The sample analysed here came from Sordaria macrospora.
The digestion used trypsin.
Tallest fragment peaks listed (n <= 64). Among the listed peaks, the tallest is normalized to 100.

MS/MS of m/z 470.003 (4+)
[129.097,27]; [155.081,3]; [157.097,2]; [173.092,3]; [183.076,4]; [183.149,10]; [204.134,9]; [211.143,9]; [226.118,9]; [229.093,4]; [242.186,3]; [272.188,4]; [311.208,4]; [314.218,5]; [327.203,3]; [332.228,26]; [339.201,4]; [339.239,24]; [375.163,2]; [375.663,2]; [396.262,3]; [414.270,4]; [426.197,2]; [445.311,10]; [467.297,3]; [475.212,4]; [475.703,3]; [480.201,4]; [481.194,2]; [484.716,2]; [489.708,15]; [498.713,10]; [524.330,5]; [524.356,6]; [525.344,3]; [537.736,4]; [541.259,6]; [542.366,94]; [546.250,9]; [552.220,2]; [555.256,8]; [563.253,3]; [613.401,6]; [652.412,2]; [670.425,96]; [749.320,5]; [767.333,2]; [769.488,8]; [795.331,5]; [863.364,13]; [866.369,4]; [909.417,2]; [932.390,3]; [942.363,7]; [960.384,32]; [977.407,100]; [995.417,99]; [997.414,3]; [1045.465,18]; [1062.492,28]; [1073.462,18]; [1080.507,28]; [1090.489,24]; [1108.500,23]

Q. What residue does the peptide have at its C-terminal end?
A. Lysine, written K.

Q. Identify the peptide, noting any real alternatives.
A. EAKDHGEGGNIVGAPLKGK, very strong

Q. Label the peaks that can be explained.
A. 157.097 is VG internal, 173.092 is a2, 183.076 is b2-H2O, 183.149 is PL-CO internal, 204.134 is y2, 211.143 is PL internal, 226.118 is GAP internal, 229.093 is GGN internal, 242.186 is LK internal, 314.218 is y3-H2O, 327.203 is y7-NH3++, 332.228 is y3, 339.201 is GAPL internal, 339.239 is PLK internal, 375.163 is b7-H2O++, 396.262 is PLKG internal, 426.197 is b4-H2O, 445.311 is y4, 525.344 is y5-NH3, 542.366 is y5, 563.253 is b5-H2O, 613.401 is y6, 670.425 is y7, 749.320 is b7-H2O, 767.333 is b7, 769.488 is y8, 863.364 is b9-H2O, 977.407 is b10-H2O, 995.417 is b10, 1080.507 is a11, 1090.489 is b11-H2O, 1108.500 is b11

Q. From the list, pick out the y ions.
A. y2, y3, y4, y5, y6, y7 and y8.

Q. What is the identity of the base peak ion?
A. The ion observed at m/z 977.407 is b10-H2O. It represents the first 10 residues (EAKDHGEGGN), charge 1+ after loss of water.